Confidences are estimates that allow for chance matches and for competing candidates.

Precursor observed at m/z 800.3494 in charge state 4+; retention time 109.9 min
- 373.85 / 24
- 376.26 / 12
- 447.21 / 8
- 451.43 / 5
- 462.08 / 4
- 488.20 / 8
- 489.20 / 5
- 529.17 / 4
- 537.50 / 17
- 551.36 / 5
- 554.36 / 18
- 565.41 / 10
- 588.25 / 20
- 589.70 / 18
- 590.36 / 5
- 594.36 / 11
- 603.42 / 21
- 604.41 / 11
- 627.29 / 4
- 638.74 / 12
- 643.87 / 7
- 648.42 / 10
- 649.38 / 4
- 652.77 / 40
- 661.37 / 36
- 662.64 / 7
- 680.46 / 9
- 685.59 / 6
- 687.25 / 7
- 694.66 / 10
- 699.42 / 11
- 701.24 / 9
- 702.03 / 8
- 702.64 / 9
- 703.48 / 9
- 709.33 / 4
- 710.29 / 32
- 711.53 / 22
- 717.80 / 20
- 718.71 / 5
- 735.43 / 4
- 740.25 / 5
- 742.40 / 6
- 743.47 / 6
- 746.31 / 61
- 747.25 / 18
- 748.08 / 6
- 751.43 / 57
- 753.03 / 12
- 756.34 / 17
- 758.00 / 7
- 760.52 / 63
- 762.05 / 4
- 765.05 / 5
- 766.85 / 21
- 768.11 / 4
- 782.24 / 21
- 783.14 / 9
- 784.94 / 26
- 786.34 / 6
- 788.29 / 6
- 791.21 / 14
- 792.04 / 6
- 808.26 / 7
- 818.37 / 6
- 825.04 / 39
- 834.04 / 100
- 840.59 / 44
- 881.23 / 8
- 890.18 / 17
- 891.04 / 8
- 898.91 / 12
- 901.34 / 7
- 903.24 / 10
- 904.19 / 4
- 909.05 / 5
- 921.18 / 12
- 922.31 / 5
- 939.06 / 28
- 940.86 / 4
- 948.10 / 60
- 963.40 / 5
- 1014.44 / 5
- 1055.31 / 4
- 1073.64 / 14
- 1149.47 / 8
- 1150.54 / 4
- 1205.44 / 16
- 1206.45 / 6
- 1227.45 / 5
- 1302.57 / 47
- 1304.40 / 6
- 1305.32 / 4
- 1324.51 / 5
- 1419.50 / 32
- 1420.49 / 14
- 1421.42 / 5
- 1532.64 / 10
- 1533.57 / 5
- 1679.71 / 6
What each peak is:
* 834.04 = y(14)^2+
* 760.52 = y(13)^2+
* 746.31 = y(6)
* 948.10 = y(16)^2+
* 751.43 = y(13)-H2O^2+
* 840.59 = b(12)^2+
* 652.77 = b(9)^2+
* 825.04 = y(14)-H2O^2+
* 1419.50 = b(10)
* 710.29 = b(10)^2+
* 939.06 = y(16)-H2O^2+
* 784.94 = y(14)-H3PO4^2+
* 373.85 = y(6)^2+
* 603.42 = b(8)^2+
* 766.85 = b(11)^2+
* 747.25 = y(6) M+1
* 537.50 = y(9)^2+ or a(3)
* 1205.44 = b(8)
* 1420.49 = b(10) M+1
* 1073.64 = y(9)
* 898.91 = y(16)-H3PO4^2+
* 648.42 = y(6)-H3PO4
* 1532.64 = b(11)
* 565.41 = b(3)
* 680.46 = b(4)
* 808.26 = b(5)
* 1304.40 = b(9)
* 1679.71 = b(12)
* 551.36 = y(5)-H3PO4
* 1014.44 = b(16)-H3PO4^2+
* 1533.57 = b(11) M+1
* 940.86 = b(15)-H3PO4^2+
* 1305.32 = b(9) M+1
Peptide: [TMT6plex]-TSFDQDS[Phospho]DVDIFPSDFPTEPPS[Phospho]LPR (prob. 95%)
Molecular formula: C133[13C]4H203N30[15N]O53P2; Error: -1.2 ppm; Bond coverage: 10 of 24; Organism: Homo sapiens; Observed mass: 3197.368 Da

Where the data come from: Sample: Homo sapiens. Sample conditions: strain: HEK293T; material: cells; extract: phosphopeptide enrichment (Fe-NTA); fraction: 4. Digestion of the proteins employed trypsin. For these measurements the instrument was Orbitrap Fusion Lumos and fragmentation was done by CID. Fragment m/z values are accurate only to about 0.5.